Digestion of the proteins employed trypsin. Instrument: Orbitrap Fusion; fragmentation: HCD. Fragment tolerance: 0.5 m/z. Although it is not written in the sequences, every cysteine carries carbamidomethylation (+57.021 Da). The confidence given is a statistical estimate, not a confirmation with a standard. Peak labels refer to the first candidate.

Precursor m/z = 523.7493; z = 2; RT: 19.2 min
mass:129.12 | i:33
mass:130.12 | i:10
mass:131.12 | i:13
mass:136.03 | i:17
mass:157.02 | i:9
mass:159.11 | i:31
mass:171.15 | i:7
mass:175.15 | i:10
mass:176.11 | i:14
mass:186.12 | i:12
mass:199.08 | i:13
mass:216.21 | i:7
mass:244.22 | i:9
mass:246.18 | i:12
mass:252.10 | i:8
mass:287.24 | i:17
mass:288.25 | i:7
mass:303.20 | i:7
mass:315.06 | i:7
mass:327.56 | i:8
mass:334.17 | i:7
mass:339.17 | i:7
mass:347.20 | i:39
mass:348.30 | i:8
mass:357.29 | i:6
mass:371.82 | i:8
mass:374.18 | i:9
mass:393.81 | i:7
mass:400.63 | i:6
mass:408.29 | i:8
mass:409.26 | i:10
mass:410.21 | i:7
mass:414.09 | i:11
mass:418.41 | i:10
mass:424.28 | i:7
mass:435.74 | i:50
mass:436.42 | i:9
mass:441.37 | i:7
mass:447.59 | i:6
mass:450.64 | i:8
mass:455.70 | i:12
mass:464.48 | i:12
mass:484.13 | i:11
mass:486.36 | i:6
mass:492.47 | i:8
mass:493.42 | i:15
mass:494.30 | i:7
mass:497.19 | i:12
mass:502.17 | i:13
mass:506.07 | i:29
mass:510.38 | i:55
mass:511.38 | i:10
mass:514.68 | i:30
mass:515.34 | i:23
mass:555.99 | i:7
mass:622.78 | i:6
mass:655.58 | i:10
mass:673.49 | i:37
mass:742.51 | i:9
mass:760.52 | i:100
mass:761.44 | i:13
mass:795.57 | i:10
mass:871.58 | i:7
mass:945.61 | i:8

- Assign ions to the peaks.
  a2 at 131.12, immonium Y at 136.03, b2 at 159.11, y1 at 175.15, y2 at 246.18, b3 at 287.24, y3 at 347.20, b4-NH3 at 357.29, b4 at 374.18, y4-NH3 at 493.42, y4 at 510.38, y4 isotope at 511.38, prec-H2O++ at 514.68, y5 at 673.49, y6-H2O at 742.51, y6 at 760.52, y6 isotope at 761.44, y7-NH3 at 871.58, y8 at 945.61

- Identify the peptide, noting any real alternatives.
  TGQSYYTAR - secure

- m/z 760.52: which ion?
  The signal at m/z 760.52 corresponds to y6, namely the last 6 residues (SYYTAR), charge 1+.

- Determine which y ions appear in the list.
  y1, y2, y3, y4, y5, y6 and y8.

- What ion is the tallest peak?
  That peak, m/z 760.52, is y6: the last 6 residues (SYYTAR), charge 1+.

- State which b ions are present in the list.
  b2, b3 and b4.